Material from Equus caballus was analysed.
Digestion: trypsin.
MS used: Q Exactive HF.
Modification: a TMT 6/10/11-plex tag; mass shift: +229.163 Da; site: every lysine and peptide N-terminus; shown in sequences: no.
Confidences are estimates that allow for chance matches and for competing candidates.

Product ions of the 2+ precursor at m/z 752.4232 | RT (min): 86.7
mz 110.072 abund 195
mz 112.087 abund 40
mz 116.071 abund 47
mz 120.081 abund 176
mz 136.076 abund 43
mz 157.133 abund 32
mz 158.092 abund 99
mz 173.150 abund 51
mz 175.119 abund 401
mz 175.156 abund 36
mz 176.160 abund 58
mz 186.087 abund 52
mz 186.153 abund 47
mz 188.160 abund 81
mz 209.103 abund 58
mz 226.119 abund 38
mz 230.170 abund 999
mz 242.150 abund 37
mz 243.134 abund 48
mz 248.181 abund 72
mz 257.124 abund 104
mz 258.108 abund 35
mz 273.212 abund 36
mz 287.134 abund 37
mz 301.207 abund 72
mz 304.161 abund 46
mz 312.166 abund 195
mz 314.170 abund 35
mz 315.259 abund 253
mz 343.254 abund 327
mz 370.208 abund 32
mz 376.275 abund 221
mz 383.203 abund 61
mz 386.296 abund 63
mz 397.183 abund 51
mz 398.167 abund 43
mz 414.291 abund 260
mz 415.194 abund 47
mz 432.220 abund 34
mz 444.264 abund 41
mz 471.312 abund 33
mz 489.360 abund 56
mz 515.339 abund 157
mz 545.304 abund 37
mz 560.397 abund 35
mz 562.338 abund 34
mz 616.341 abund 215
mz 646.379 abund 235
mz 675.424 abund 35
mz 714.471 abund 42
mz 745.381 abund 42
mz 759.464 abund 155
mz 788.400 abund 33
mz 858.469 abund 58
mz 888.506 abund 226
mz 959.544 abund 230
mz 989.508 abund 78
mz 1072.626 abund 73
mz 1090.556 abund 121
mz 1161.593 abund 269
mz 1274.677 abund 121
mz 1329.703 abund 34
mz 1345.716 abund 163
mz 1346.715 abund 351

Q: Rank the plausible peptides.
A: LATMLEALQER [high]

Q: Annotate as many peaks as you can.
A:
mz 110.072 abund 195 none
mz 112.087 abund 40 imm. R-NH3
mz 116.071 abund 47 none
mz 120.081 abund 176 none
mz 136.076 abund 43 none
mz 157.133 abund 32 none
mz 158.092 abund 99 y1-NH3
mz 173.150 abund 51 none
mz 175.119 abund 401 y1
mz 175.156 abund 36 none
mz 176.160 abund 58 none
mz 186.087 abund 52 none
mz 186.153 abund 47 none
mz 188.160 abund 81 none
mz 209.103 abund 58 none
mz 226.119 abund 38 none
mz 230.170 abund 999 cleaved tag
mz 242.150 abund 37 int. LQ
mz 243.134 abund 48 int. LE
mz 248.181 abund 72 none
mz 257.124 abund 104 none
mz 258.108 abund 35 int. QE
mz 273.212 abund 36 none
mz 287.134 abund 37 y2-NH3
mz 301.207 abund 72 none
mz 304.161 abund 46 y2
mz 312.166 abund 195 none
mz 314.170 abund 35 int. LEA
mz 315.259 abund 253 a1
mz 343.254 abund 327 b1
mz 370.208 abund 32 none
mz 376.275 abund 221 none
mz 383.203 abund 61 none
mz 386.296 abund 63 a2
mz 397.183 abund 51 none
mz 398.167 abund 43 none
mz 414.291 abund 260 b2
mz 415.194 abund 47 y3-NH3
mz 432.220 abund 34 y3
mz 444.264 abund 41 none
mz 471.312 abund 33 none
mz 489.360 abund 56 none
mz 515.339 abund 157 b3
mz 545.304 abund 37 y4
mz 560.397 abund 35 none
mz 562.338 abund 34 none
mz 616.341 abund 215 y5
mz 646.379 abund 235 b4
mz 675.424 abund 35 none
mz 714.471 abund 42 none
mz 745.381 abund 42 y6
mz 759.464 abund 155 b5
mz 788.400 abund 33 none
mz 858.469 abund 58 y7
mz 888.506 abund 226 b6
mz 959.544 abund 230 b7
mz 989.508 abund 78 y8
mz 1072.626 abund 73 b8
mz 1090.556 abund 121 y9
mz 1161.593 abund 269 y10
mz 1274.677 abund 121 none
mz 1329.703 abund 34 none
mz 1345.716 abund 163 none
mz 1346.715 abund 351 none

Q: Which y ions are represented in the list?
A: y1, y2, y3, y4, y5, y6, y7, y8, y9 and y10.